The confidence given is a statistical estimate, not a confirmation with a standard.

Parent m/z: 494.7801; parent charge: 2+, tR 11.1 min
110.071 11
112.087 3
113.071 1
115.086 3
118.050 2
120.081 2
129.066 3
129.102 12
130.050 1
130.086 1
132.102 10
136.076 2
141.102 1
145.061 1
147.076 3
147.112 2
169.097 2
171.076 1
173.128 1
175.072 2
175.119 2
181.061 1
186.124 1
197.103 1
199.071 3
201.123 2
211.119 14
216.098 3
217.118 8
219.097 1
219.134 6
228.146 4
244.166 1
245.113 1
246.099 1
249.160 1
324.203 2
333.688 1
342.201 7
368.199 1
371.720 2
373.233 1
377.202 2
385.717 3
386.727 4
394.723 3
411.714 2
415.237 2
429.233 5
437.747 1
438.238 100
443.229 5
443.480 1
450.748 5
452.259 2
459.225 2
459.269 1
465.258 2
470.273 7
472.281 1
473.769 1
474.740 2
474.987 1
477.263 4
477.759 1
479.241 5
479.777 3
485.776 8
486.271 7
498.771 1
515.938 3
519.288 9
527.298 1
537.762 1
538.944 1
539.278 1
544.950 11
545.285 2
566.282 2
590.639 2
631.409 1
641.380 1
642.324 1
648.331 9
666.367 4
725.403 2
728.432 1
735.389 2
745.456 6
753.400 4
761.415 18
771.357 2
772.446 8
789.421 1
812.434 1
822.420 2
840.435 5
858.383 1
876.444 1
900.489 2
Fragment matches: 132.102 -> y1; 219.134 -> y2; 519.288 -> y5; 648.331 -> y6; 761.415 -> y7; 228.146 -> b2; 470.273 -> b4; 527.298 -> b5; 342.201 -> b6^2; 385.717 -> b7^2; 429.233 -> b8^2; 201.123 -> y2-18; 900.489 -> y8-17; 450.748 -> y8-17^2; 211.119 -> b2-17; 324.203 -> b3-17; 452.259 -> b4-18; 666.367 -> b6-17; 333.688 -> b6-17^2; 753.400 -> b7-17; 377.202 -> b7-17^2; 840.435 -> b8-17; 485.776 -> precursor-18^2; 486.271 -> precursor-17^2; 112.087 -> immonium R-17
Peptide candidates:
* ARLEGRSSL	0.99
Modified residues: none
Molecular formula: C40H73N15O14
Precursor mass error: -0.5 ppm
Share of listed intensity explained: 33%
From protein: DNA repair protein XRCC2 (XRCC2, O43543)
Protein positions: 16-24
Protein's organism: Homo sapiens
Observed mass: 987.546 Da

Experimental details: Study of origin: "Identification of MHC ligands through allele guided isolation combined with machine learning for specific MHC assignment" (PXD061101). Species: Homo sapiens. Conditions of this sample: strain: LP-1; material: cell line MHC class I immunopeptides; extract: 35% acetonitrile C18 elution. Enzyme field: none; sample not digested. The peptide ions were fragmented by HCD; the mass spectrometer was Q Exactive.